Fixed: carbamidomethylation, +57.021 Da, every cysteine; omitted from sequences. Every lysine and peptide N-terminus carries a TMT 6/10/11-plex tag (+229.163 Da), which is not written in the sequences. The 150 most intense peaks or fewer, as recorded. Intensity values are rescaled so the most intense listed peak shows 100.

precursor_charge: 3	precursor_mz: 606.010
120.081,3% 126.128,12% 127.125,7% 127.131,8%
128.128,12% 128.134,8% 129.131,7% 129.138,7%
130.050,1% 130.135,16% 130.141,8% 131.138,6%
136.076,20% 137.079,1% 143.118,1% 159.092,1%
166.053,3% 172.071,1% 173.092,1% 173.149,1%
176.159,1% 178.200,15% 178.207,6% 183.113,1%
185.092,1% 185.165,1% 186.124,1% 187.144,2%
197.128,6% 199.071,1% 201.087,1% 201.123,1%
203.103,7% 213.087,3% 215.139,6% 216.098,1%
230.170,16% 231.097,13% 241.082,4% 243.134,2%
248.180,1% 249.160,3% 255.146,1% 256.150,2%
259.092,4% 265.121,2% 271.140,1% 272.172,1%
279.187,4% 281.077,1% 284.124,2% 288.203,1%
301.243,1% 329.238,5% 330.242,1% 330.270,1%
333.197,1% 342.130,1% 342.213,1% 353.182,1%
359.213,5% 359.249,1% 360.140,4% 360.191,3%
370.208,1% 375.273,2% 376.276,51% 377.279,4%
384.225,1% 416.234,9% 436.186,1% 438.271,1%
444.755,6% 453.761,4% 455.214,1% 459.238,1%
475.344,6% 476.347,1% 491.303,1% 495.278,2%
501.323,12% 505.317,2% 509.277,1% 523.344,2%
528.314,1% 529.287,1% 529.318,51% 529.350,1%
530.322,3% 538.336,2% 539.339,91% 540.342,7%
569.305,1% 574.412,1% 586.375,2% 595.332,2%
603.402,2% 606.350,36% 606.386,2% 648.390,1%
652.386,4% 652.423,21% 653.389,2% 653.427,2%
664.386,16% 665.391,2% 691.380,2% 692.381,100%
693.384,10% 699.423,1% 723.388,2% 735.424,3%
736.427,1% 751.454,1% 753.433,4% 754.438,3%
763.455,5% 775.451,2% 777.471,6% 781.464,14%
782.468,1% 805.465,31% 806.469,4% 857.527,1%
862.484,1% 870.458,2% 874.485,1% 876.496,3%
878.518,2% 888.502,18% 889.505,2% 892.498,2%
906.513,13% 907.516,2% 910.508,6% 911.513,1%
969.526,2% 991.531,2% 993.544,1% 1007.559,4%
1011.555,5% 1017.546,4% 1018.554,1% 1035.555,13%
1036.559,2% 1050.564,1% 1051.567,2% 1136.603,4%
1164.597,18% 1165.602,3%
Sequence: EGLYITEEIYK 99%
Modified residues: only the fixed ones; Molecular formula: C79[13C]8H136N14[15N]2O25; Theoretical neutral mass: 1815.0072 Da; Share of listed intensity explained: 78%; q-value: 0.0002; From protein: Arginase-1 (Arg1, Q61176); Protein positions: 256-266; Taxon: Mus musculus
Interpreted peaks: b4 at 692.381, y2 at 539.339, b3 at 529.318, y1 at 376.276, b5 at 805.465, y3 at 652.423, imm. Y at 136.076, b6-H2O at 888.502, b8 at 1164.597, a4 at 664.386, whole tag at 230.170, reporter at 130.135, y4 at 781.464, b6 at 906.513, b7 at 1035.555, int. TE at 231.097, a3 at 501.323, reporter at 128.128, reporter at 126.128, b4 13C at 693.384, b2 at 416.234, reporter at 128.134, reporter at 127.131, reporter at 130.141, y2 13C at 540.342, reporter at 129.131, reporter at 129.138, reporter at 127.125, int. TE-CO at 203.103, a5 at 777.471, int. IT-H2O at 197.128, reporter at 131.138, y5 at 910.508, int. IT at 215.139, b1 at 359.213, y6 at 1011.555, y4-H2O at 763.455, b5 13C at 806.469, a8 at 1136.603, b7-H2O at 1017.546, int. TEE at 360.140, int. EE at 259.092, int. EE-H2O at 241.082, a7 at 1007.559, y1 13C at 377.279, int. TE-H2O at 213.087, b8 13C at 1165.602, b3 13C at 530.322, b7 13C at 1036.559, b6 13C at 907.516, b6-H2O 13C at 889.505, y5-H2O at 892.498, y3 13C at 653.427, int. EI at 243.134, a6 at 878.518, a4 13C at 665.391, int. IT-CO at 187.144, y6-H2O at 993.544, y4 13C at 782.468, b7-H2O 13C at 1018.554, int. TEE-H2O at 342.130, y1-NH3 at 359.249, y5 13C at 911.513, imm. Y 13C at 137.079

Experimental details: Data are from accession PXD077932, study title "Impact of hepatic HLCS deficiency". Organism of origin: Mus musculus. Sample details: run type: fraction series; material: liver; genotype: Hlcs floxed; time: 24 h fasted; tmt mix: eGFP-injected control and iCre-injected Hlcs liver knockout; fraction: 13. The protease used was trypsin. Measured on Orbitrap Fusion Lumos (HCD).